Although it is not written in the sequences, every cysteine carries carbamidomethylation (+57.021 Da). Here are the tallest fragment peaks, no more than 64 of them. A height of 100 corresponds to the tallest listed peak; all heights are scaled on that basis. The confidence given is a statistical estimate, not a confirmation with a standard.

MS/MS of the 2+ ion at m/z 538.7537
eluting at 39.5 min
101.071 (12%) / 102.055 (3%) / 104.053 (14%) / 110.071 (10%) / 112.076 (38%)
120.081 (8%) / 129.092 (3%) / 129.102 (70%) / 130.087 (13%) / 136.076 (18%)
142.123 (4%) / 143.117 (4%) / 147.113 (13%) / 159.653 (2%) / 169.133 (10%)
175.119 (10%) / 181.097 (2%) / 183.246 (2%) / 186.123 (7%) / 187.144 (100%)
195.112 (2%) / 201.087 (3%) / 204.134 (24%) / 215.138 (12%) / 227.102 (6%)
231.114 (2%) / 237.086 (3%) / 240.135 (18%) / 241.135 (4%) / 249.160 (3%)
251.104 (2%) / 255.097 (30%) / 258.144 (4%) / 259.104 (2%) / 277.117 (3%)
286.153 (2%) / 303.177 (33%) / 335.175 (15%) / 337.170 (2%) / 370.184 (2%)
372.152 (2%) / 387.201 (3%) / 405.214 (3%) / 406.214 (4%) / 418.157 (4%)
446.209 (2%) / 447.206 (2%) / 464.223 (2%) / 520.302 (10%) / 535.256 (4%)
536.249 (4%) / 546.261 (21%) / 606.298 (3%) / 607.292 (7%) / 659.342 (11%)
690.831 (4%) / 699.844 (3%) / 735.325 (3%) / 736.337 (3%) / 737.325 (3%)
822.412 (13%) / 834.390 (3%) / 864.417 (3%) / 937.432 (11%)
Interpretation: (ac)-PDYLGADQR
Conf.: almost certain, 99%
Modifications: acetylation on the N-terminus
Formula: C46H69N13O17
Precursor error: -0.5 ppm
Matched intensity: 34%
Bonds covered: 6 of 8
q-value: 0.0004
Species: Homo sapiens
Observed mass: 1075.493 Da
Peak assignments:
101.071 (12%) (immonium Q) / 102.055 (3%) (unknown) / 104.053 (14%) (unknown) / 110.071 (10%) (unknown) / 112.076 (38%) (a1)
120.081 (8%) (unknown) / 129.092 (3%) (unknown) / 129.102 (70%) (unknown) / 130.087 (13%) (unknown) / 136.076 (18%) (immonium Y)
142.123 (4%) (unknown) / 143.117 (4%) (unknown) / 147.113 (13%) (unknown) / 159.653 (2%) (unknown) / 169.133 (10%) (unknown)
175.119 (10%) (y1) / 181.097 (2%) (unknown) / 183.246 (2%) (unknown) / 186.123 (7%) (unknown) / 187.144 (100%) (unknown)
195.112 (2%) (unknown) / 201.087 (3%) (unknown) / 204.134 (24%) (unknown) / 215.138 (12%) (unknown) / 227.102 (6%) (a2)
231.114 (2%) (unknown) / 237.086 (3%) (b2-H2O) / 240.135 (18%) (unknown) / 241.135 (4%) (unknown) / 249.160 (3%) (unknown)
251.104 (2%) (unknown) / 255.097 (30%) (b2) / 258.144 (4%) (unknown) / 259.104 (2%) (unknown) / 277.117 (3%) (unknown)
286.153 (2%) (y2-NH3) / 303.177 (33%) (y2) / 335.175 (15%) (unknown) / 337.170 (2%) (unknown) / 370.184 (2%) (unknown)
372.152 (2%) (internal-GADQ) / 387.201 (3%) (unknown) / 405.214 (3%) (internal-YLGA) / 406.214 (4%) (unknown) / 418.157 (4%) (b3)
446.209 (2%) (unknown) / 447.206 (2%) (unknown) / 464.223 (2%) (unknown) / 520.302 (10%) (unknown) / 535.256 (4%) (unknown)
536.249 (4%) (unknown) / 546.261 (21%) (y5) / 606.298 (3%) (unknown) / 607.292 (7%) (unknown) / 659.342 (11%) (y6)
690.831 (4%) (unknown) / 699.844 (3%) (unknown) / 735.325 (3%) (unknown) / 736.337 (3%) (unknown) / 737.325 (3%) (unknown)
822.412 (13%) (y7) / 834.390 (3%) (unknown) / 864.417 (3%) (unknown) / 937.432 (11%) (y8)

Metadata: Origin (species): Homo sapiens. Sample conditions: run type: fraction series; material: kidney cortex biopsy, pooled; fraction: gel slice 14. Proteins were subjected to digestion with trypsin. The mass spectrometer used for acquisition was Q Exactive HF.